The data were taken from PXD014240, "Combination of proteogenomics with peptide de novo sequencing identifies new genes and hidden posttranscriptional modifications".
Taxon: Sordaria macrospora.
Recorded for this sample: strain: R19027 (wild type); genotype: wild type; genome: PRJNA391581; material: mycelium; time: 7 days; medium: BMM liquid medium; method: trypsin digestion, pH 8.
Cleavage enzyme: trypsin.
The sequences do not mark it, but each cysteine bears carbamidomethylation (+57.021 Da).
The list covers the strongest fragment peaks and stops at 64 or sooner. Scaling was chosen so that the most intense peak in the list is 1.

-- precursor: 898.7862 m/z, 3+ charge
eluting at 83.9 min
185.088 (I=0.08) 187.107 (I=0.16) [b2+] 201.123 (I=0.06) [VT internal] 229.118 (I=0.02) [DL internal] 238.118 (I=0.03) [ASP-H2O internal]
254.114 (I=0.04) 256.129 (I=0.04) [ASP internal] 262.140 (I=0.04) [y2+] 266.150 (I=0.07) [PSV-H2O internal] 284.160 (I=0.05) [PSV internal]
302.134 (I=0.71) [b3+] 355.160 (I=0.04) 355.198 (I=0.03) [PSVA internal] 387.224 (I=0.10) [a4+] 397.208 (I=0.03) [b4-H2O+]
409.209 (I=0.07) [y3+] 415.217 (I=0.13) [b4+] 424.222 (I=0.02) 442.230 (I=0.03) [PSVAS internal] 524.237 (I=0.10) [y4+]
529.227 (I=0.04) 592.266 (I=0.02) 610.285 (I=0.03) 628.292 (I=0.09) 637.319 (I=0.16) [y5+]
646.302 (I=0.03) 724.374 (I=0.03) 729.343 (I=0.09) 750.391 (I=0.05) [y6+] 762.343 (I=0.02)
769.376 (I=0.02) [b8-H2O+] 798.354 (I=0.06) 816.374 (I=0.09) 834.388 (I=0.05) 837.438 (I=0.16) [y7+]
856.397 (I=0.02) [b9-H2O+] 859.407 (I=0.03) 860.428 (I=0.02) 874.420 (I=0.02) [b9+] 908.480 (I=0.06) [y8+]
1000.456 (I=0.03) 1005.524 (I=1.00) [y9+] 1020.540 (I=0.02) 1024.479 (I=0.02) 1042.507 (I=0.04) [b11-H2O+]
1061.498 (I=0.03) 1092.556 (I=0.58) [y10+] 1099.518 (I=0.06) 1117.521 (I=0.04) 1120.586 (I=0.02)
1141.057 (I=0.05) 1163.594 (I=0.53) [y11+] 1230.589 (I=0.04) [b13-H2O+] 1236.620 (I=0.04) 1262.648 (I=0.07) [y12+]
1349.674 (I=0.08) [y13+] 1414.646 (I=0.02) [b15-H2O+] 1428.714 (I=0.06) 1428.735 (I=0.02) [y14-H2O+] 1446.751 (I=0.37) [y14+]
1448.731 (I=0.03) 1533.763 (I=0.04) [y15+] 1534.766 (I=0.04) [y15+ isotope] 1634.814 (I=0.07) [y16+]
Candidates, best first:
#1 SVDLPSSTSSVTSPSVASPASILDFDK: confident, 99%
PTMs: none | Theoretical neutral mass: 2693.3283 Da | Intensity explained: 81% | Backbone bonds with an ion: 19 of 26 | Source protein: Gelsolin (SMACR_02222, A0A8S8ZRN0) | Residues whose order the peaks leave open: S1-V2, P5-S9, S10-V11, D26-K27